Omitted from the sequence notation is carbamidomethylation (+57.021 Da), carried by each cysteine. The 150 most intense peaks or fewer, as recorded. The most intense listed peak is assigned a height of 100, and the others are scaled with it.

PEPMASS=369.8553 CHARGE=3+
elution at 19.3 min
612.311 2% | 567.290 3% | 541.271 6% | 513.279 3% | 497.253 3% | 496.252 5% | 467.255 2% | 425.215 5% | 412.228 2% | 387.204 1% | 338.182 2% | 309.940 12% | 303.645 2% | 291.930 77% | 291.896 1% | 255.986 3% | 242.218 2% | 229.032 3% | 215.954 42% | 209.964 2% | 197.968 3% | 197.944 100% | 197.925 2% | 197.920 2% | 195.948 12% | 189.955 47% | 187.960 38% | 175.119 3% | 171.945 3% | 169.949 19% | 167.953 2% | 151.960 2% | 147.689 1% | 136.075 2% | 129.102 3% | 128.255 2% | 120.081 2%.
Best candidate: RPGTEAASYR, probability 90%
Mods: none | Molecular formula: C46H74N16O16 | Calculated mass: 1106.5469 Da | Mass error: -2.5 ppm | Share of listed intensity explained: 9% | Protein: Centrosomal protein of 170 kDa protein B (CEP170B, Q9Y4F5) | Position in protein: 154-163 | Taxon: Homo sapiens | Precursor neutral mass: 1106.544 Da | Order not shown by the fragments: R1-T4
Peak assignments: imm(Y) = 136.075, y1 = 175.119, y2 = 338.182, b4 = 412.228, y3 = 425.215, y4 = 496.252, y4 isotope = 497.253, a5 = 513.279, b5 = 541.271, y5 = 567.290, b6 = 612.311

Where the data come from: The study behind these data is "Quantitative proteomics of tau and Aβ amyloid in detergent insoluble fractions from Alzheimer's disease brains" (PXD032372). Source organism: Homo sapiens. Sample conditions: material: frontal cortex; clinical group: Alzheimer's disease. The enzyme used for digestion was trypsin. The instrument in this experiment was Orbitrap Eclipse; ions were fragmented by HCD.